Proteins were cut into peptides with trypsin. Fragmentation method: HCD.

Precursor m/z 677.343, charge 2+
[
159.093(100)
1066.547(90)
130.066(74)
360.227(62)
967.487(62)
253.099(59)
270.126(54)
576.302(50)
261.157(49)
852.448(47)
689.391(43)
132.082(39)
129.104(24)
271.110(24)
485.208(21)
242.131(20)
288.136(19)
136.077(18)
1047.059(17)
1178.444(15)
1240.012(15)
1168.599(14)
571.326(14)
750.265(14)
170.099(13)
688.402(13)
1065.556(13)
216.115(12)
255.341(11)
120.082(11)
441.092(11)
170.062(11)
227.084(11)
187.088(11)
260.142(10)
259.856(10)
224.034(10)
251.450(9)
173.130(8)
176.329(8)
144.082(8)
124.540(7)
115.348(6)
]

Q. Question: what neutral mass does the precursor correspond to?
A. 1352.671 Da, calculated as (m/z − 1.00728) × 2.

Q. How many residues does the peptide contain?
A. It contains 12 residues.

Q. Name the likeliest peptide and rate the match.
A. WTVDYLSQ(deam)VGGK
ID confidence: 99%
Not ruled out: none

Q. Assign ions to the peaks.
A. 261.157 y3 +GGK | 360.227 y4 +V | 576.302 y6 +SQ(deam) | 689.391 y7 +L | 852.448 y8 +Y | 967.487 y9 +D | 1066.547 y10 +V | 288.136 b2 +WT | 129.104 y1-18 | 270.126 b2-18 | 260.142 a2 | 136.077 imm(Y) | 159.093 imm(W)